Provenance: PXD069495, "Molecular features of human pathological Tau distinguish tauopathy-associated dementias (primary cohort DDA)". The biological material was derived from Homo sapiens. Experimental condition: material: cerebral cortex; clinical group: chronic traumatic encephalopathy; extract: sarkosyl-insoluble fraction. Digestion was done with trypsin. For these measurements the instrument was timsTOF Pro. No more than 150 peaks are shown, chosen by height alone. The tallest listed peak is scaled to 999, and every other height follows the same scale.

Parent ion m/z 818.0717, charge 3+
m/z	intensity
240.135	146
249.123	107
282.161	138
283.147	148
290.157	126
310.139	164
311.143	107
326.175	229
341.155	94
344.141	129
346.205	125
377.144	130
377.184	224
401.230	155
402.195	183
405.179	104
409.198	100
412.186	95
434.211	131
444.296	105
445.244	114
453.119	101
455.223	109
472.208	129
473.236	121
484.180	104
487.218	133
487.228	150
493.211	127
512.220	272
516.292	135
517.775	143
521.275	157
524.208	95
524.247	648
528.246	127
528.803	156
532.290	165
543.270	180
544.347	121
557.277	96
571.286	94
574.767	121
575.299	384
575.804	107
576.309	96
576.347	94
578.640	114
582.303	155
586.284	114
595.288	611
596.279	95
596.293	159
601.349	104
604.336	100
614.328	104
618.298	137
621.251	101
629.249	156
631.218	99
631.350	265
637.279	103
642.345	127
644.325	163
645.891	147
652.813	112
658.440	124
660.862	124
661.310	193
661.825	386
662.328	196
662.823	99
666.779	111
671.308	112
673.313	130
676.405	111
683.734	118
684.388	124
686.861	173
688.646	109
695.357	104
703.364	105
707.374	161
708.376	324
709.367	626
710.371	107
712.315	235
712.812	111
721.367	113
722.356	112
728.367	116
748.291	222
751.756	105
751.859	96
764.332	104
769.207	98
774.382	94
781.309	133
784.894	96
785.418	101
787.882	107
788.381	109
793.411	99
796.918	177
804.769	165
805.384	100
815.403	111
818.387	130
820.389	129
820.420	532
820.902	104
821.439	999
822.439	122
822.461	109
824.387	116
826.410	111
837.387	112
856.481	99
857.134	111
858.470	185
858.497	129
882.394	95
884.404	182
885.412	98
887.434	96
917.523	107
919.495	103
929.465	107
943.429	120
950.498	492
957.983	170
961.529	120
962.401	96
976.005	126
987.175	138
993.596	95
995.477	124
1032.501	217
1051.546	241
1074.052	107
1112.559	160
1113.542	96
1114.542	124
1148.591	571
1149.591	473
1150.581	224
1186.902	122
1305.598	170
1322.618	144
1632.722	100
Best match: FYPLDFTFVC[+71.0371]PTEIIAFSDR, 99%
Modifications: propionamide on C10
Elemental formula: C117H166N24O32S
Calculated monoisotopic mass: 2451.1821 Da
Intensity explained: 29%
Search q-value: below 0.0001
From protein: Peroxiredoxin-1 (PRDX1, Q06830)
Position in protein: 43-62
Measured neutral mass: 2451.193 Da
Termini: one end was not made by the enzyme
Annotation: y3 at 377.18 | y4 at 524.25 | y5 at 595.29 | y6 at 708.38 | y7 at 821.44 | y8 at 950.50 | y9 at 1051.55 | y10 at 1148.59 | y11 at 1322.62 | y11^2 at 661.83 | y13^2 at 784.89 | b4 at 521.28 | b7 at 884.40 | y11-17 at 1305.60 | y11-18^2 at 652.81 | y14-18^2 at 826.41 | b5-18 at 618.30 | b9-18 at 1112.56 | a2 at 283.15 | y5 M+1 at 596.29 | y11^2 M+1 at 662.33 | y7 M+1 at 822.44 | b7 M+1 at 885.41 | y10 M+1 at 1149.59